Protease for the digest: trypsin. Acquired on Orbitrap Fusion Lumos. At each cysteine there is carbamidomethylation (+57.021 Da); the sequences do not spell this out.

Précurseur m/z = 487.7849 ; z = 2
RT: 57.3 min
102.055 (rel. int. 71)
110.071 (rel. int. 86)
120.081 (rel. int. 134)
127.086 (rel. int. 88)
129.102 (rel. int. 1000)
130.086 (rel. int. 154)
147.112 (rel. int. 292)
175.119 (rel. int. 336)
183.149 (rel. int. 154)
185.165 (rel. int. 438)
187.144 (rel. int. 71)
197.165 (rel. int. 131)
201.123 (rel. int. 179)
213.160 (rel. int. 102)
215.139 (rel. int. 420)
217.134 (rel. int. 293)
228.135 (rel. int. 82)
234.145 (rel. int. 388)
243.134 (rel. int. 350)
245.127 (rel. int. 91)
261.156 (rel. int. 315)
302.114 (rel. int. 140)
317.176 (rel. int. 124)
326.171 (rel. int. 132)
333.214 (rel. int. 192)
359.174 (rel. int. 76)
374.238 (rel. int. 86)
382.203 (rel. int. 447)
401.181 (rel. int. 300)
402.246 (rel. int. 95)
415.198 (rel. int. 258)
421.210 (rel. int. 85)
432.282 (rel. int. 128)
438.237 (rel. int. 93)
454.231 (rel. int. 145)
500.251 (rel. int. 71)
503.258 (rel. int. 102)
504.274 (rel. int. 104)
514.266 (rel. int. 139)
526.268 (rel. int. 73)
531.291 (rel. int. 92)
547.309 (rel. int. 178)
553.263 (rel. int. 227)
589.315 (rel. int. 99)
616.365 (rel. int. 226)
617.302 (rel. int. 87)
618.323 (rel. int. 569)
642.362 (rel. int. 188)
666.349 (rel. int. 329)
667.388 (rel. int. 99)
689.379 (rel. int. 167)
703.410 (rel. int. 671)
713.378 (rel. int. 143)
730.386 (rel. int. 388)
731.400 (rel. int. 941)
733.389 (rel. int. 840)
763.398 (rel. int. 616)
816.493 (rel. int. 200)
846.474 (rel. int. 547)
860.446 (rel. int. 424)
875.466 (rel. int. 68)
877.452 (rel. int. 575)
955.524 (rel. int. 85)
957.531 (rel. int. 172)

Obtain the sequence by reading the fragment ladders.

The precursor m/z of 487.7849 at charge 2+ translates to a neutral mass of 973.555 Da.

y series, C-terminal residue first, counted from water plus a proton (19.018):
y1 147.112: +128.094 = K
y2 234.145: +87.033 = S
y3 333.214: +99.069 = V
y4 432.282: +99.068 = V
y5 547.309: +115.027 = D
y6 733.389: +186.080 = W
y7 846.474: +113.085 = L/I
Going from the last y ion to the whole peptide (MH+): 128.09 = K

We match the spectrum to KLWDVVSK, calculated mass 973.560 Da. Telling L from I takes more than these masses.

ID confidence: very high, 99%
Assigned peaks: y_1-H2O 129.102 | y_1-NH3 130.086 | y_1 147.112 | y_2 234.145 | y_3 333.214 | y_4 432.282 | b_4-NH3 526.268 | y_5 547.309 | b_5 642.362 | y_6 733.389 | y_7 846.474